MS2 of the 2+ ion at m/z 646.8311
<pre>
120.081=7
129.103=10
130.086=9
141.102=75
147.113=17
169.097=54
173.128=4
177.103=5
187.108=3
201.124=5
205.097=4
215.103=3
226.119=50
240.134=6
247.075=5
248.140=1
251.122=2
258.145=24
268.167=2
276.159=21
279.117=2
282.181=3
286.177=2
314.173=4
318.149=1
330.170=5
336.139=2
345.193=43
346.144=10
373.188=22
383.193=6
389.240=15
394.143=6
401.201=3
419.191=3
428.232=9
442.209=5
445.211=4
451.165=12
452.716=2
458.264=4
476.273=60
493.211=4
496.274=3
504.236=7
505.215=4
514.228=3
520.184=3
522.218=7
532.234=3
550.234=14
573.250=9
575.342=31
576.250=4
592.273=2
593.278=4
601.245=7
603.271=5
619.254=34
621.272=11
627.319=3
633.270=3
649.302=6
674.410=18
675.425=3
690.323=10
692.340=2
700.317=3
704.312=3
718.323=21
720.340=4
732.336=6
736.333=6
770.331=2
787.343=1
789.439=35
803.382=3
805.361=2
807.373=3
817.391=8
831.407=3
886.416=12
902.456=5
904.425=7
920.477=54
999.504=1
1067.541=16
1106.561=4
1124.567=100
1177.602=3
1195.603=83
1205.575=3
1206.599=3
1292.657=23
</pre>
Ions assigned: 1124.57 (y10), 1195.60 (y11), 141.10 (a2), 476.27 (y4), 169.10 (b2), 920.48 (y8), 226.12 (b3), 345.19 (a4), 789.44 (y7), 619.25 (b6), 575.34 (y5), 258.15 (y2-H2O), 1292.66 (p), 373.19 (b4), 276.16 (y2), 718.32 (b7), 674.41 (y6), 147.11 (y1), 1067.54 (y9), 389.24 (y3), 451.17 (int. GFMD), 886.42 (b9-H2O), 346.14 (int. MDV), 129.10 (y1-H2O), 130.09 (y1-NH3), 817.39 (b8), 120.08 (imm F), 601.25 (b6-H2O), 904.43 (b9), 394.14 (int. FMD), 247.08 (int. MD), 201.12 (int. SI), 177.10 (int. GF-CO), 314.17 (int. DVV), 205.10 (int. GF), 173.13 (int. SI-CO), 1106.56 (y10-H2O), 493.21 (int. FMDV), 458.26 (y4-H2O), 445.21 (int. MDVV), 401.20 (int. DVVS), 215.10 (int. DV), 187.11 (int. VS), 1177.60 (y11-H2O), 700.32 (b7-H2O), 268.17 (int. VVS-H2O), 251.12 (int. FM-CO), 286.18 (int. VVS), 336.14 (int. GFM), 279.12 (int. FM), 999.50 (b10-H2O)
Call: PAGFMDVVSIEK
Assignment confidence: very high
Mods: none
Theoretical neutral mass: 1291.6482 Da
Error: -0.4 ppm
Intensity explained: 83%
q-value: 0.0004
Order not fixed by the main ion series: none

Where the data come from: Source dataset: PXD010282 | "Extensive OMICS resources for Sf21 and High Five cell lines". Species listed for the study: Spodoptera frugiperda and Trichoplusia ni. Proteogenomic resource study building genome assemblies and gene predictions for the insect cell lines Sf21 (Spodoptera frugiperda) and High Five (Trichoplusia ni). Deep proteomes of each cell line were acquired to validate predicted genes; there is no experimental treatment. Recorded for this sample: strain: High Five; material: cells; extract: tryptic peptides, high pH reversed-phase prefractionated; method: MaxQuant Andromeda peak list, HCD FTMS. Digested with trypsin. Peaks come from MaxQuant's processed lists, in which most multiply charged fragments are given as 1+.